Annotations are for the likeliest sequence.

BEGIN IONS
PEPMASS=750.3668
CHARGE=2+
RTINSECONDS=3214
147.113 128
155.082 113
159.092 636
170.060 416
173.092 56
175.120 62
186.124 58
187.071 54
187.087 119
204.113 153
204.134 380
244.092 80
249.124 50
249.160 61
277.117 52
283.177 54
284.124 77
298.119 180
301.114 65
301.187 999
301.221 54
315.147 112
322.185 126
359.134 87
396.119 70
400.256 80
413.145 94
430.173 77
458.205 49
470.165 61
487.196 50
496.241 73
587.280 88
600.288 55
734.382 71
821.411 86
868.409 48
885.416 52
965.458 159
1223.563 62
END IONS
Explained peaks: 301.187 (y3); 159.092 (W immonium); 204.134 (y2); 298.119 (b2-NH3); 147.113 (y1); 322.185 (y6++); 155.082 (internal PG); 315.147 (b2); 413.145 (b3-NH3); 359.134 (internal DGW); 244.092 (internal QD); 400.256 (y4); 430.173 (b3); 301.114 (internal QDG); 186.124 (y2-H2O); 283.177 (y3-H2O); 187.071 (internal DA); 487.196 (internal QDGW); 458.205 (internal DGWV)
Sequence: WQDAIQDGWVPGK, probability 99%
Modified residues: none | Molecular formula: C69H98N18O20 | Monoisotopic mass: 1498.7205 Da | Precursor error: -1.0 ppm | Bonds covered: 7 of 12 | Protein match: Ketol-acid reductoisomerase, mitochondrial (MMYC01_202957, A0A175WE38) | Position in protein: 124-136 | Stretches of unproven order: W1-Q2, A4-D7, G8-W9

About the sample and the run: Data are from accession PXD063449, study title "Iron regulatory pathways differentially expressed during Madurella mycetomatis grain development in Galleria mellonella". Organism(s): Madurella mycetomatis. Proteins were digested with trypsin. Instrument and fragmentation method: Q Exactive, HCD.